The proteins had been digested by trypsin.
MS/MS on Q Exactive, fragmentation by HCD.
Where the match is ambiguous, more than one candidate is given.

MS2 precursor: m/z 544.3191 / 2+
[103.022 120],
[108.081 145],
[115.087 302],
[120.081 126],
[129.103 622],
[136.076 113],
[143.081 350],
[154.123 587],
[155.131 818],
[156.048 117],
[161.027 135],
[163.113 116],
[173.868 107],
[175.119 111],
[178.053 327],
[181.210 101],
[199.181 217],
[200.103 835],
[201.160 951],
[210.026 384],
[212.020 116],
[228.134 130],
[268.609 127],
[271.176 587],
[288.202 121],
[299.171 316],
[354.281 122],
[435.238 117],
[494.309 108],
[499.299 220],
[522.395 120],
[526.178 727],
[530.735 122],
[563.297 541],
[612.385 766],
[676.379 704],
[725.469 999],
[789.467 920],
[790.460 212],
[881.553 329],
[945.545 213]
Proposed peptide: AAGVILQM[Oxidation]IR
Certainty: very strong, 99%
Chemical formula: C47H86N14O13S | Monoisotopic mass: 1086.6220 Da | Share of listed intensity explained: 53% | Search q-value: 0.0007 | Precursor neutral mass: 1086.624 Da | Residues the ladder does not order: none
Matched peaks: 115.09 a2, 143.08 b2, 175.12 y1, 200.10 b3, 228.13 AGV internal, 271.18 y2-NH3, 288.20 y2, 299.17 b4, 435.24 y3, 499.30 y4-CH4SO, 563.30 y4, 612.39 y5-CH4SO, 676.38 y5, 725.47 y6-CH4SO, 789.47 y6, 881.55 y8-CH4SO, 945.55 y8